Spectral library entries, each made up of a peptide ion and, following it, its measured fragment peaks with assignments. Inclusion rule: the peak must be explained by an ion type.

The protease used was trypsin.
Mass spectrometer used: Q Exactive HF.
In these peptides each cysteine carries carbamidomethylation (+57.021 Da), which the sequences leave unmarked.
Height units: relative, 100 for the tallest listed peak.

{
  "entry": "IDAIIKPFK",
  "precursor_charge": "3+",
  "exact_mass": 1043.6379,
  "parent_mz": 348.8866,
  "mz": [120.081,129.102,130.086,147.113,157.133,159.076,185.129,187.071,199.180,201.123,217.133,227.175,229.118,242.186,245.128,272.159,276.170,294.181,298.212,300.155,373.223,373.252,391.233,408.769,466.283,501.317,519.329,632.412,745.495],
  "intensity": [10,38,9,17,16,32,4,23,13,7,11,4,11,7,12,6,4,15,4,22,11,19,100,15,15,6,32,47,20],
  "annotation": ["imm F","y1-H2O","y1-NH3","y1","internal-AI-CO","internal-DA-CO","internal-AI","internal-DA","internal-II-CO","a2","internal-PF-CO","internal-II","b2","internal-IK","internal-PF","a3","y2-H2O","y2","internal-AII","b3","y3-H2O","y6++","y3","y7++","y8++","y4-H2O","y4","y5","y6"]
}
Confidence: firm, 99%

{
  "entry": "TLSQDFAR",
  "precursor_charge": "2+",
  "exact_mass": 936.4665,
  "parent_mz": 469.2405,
  "mz": [120.081,175.119,187.144,201.123,215.138,393.223,508.250,619.284,636.305,723.340,836.416],
  "intensity": [22,15,84,5,14,13,11,4,10,100,8],
  "annotation": ["imm F","y1","a2","internal-LS","b2","y3","y4","y5-NH3","y5","y6","y7"]
}
Confidence: firm, 99%

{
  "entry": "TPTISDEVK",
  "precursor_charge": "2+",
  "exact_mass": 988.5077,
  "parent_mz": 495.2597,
  "mz": [129.102,130.086,147.113,171.112,173.128,181.097,187.144,199.107,201.123,215.139,246.181,282.144,300.155,332.108,357.212,444.737,486.257,577.282,690.366,791.413,888.464],
  "intensity": [48,18,30,59,9,9,87,46,10,24,43,12,14,15,12,100,16,75,61,93,15],
  "annotation": ["y1-H2O","y1-NH3","y1","a2","internal-IS-CO","b2-H2O","internal-TI-CO","b2","internal-IS","internal-TI","y2","b3-H2O","b3","internal-SDE","y3-H2O","y8++","precursor-H2O++","y5","y6","y7","y8"]
}
Confidence: firm, 99%